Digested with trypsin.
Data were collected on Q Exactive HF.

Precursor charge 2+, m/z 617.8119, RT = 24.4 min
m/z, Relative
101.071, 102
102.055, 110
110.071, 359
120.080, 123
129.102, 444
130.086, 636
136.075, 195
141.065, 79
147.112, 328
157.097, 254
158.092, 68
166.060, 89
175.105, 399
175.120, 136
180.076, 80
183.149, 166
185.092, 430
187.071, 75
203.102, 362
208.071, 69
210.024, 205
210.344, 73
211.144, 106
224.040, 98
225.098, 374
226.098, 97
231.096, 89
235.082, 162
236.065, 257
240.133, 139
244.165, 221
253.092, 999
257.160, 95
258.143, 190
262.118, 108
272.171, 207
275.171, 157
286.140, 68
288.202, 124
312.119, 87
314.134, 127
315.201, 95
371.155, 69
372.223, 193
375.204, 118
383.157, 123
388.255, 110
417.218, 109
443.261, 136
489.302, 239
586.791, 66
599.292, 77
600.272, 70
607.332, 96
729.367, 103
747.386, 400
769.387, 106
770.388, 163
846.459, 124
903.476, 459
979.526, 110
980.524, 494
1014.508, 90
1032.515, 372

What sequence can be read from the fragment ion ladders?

Neutral precursor mass: 1233.609 Da, from m/z 617.8119 at charge 2+.

y series | from C-terminus | start H2O + H+ (19.018):
y1 147.112: +128.094 = K
y2 275.171: +128.059 = Q
y3 388.255: +113.084 = L/I
y4 489.302: +101.047 = T
y6 747.386: +258.084 = tentatively E + E
y7 846.459: +99.073 = V
y8 903.476: +57.017 = G
y9 1032.515: +129.039 = E
MH+ minus the last y ion: 202.10 = tentatively T + T

Combined: (202.10 Da)EGV(258.084 Da)TLQK. These steps give only the mass of each gap. I and L are not distinguished.

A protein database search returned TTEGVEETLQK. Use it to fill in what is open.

TT accounts for the 202.10 gap (calc. 202.095).
EE accounts for the 258.084 gap (calc. 258.085).
Peptide mass: 1233.609 Da (calculated).

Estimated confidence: 99%
Marked peaks: 147.112 [y(1)]; 275.171 [y(2)]; 388.255 [y(3)]; 489.302 [y(4)]; 747.386 [y(6)]; 846.459 [y(7)]; 903.476 [y(8)]; 1032.515 [y(9)]; 203.102 [b(2)]; 129.102 [y(1)-H2O]; 130.086 [y(1)-NH3]; 257.160 [y(2)-H2O]; 258.143 [y(2)-NH3]; 1014.508 [y(9)-H2O]; 185.092 [b(2)-H2O]; 314.134 [b(3)-H2O]; 371.155 [b(4)-H2O]; 175.105 [a(2)]; 286.140 [internal EGV]; 101.071 [imm Q]; 102.055 [imm E]